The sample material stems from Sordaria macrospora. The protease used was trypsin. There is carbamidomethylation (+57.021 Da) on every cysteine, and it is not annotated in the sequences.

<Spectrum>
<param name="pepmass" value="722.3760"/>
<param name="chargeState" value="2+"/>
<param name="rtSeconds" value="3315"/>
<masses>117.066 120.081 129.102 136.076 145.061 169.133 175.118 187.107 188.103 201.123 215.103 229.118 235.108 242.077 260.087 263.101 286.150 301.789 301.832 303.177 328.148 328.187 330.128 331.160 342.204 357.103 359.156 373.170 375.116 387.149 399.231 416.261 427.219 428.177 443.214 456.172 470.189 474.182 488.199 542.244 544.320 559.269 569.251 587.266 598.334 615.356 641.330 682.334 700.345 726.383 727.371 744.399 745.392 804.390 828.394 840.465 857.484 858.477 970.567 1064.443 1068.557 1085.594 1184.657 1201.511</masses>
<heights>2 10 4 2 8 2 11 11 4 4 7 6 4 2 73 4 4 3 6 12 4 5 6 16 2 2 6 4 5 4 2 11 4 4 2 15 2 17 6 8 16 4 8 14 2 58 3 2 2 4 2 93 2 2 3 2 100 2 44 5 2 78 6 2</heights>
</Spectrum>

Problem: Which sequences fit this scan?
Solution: SGDVDLLEAQIQR (high)

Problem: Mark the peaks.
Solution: 857.48 is y7; 744.40 is y6; 1085.59 is y9; 260.09 is b3; 615.36 is y5; 970.57 is y8; 474.18 is b5; 331.16 is a4; 544.32 is y4; 456.17 is b5-H2O; 587.27 is b6; 303.18 is y2; 416.26 is y3; 175.12 is y1; 187.11 is internal DV-CO; 569.25 is b6-H2O; 145.06 is b2; 215.10 is internal DV; 1184.66 is y10; 229.12 is internal DL; 359.16 is b4; 330.13 is internal DVD; 328.19 is internal VDL; 726.38 is y6-H2O; 559.27 is a6; 201.12 is internal DL-CO; 286.15 is y2-NH3; 387.15 is internal GDVD; 443.21 is internal DVDL; 700.35 is b7; 342.20 is internal DLL; 682.33 is b7-H2O; 1068.56 is y9-NH3; 399.23 is y3-NH3; 242.08 is b3-H2O; 727.37 is y6-NH3; 598.33 is y5-NH3; 117.07 is a2

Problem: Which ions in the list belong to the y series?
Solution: y1, y2, y3, y4, y5, y6, y7, y8, y9 and y10.

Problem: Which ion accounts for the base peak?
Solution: m/z 857.484: y7, the last 7 residues (LEAQIQR), charge 1+.